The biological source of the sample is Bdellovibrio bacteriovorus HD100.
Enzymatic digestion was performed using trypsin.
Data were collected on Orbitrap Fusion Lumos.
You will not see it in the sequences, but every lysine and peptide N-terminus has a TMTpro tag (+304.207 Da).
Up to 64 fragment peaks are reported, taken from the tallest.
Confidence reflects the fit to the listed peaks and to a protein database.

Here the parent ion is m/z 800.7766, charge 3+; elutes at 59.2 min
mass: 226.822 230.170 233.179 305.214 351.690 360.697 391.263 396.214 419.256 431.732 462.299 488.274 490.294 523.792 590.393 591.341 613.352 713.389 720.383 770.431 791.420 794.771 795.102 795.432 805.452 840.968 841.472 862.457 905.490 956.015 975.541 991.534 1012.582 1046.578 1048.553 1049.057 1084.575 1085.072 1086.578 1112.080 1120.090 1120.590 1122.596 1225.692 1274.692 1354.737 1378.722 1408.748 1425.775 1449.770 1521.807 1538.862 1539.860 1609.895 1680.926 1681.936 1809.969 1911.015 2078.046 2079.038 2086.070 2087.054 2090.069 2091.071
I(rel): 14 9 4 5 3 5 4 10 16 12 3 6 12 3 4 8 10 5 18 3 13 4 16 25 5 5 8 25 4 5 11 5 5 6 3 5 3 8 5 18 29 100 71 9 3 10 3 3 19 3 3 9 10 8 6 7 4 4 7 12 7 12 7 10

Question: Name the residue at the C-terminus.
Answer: Arginine [R].

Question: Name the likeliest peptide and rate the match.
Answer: NATEAALAEVNNQYKR 99%

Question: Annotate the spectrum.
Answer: b6 (862.457); prec-17^3 13C (795.432); y9 (1425.775); b4 (720.383); b1 (419.256); prec-17^3 (795.102); b5 (791.420); b2 (490.294); b7 (975.541); y10 13C (1539.860); y7^2 (613.352); y8 (1354.737); y7 (1225.692); y10 (1538.862); y11 (1609.895); b3 (591.341); y12^2 13C (841.472); y12 13C (1681.936); b8 (1046.578); y12 (1680.926); y15^2 (991.534); whole tag (305.214); y12^2 (840.968); y11^2 (805.452); y9^2 (713.389); y5 (1012.582); y14^2 (956.015); y2-17 (590.393); prec-18^3 (794.771); y14 (1911.015); y13 (1809.969); y13^2 (905.490); a1 (391.263); a2 (462.299); y9-17 (1408.748); b10 (1274.692)

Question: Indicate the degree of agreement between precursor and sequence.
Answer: The mass error is +1.1 ppm, as the calculated m/z is 800.7757.

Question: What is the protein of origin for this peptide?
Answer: Probable lipoprotein (lemA, Q6MNN7), residues 29 to 44.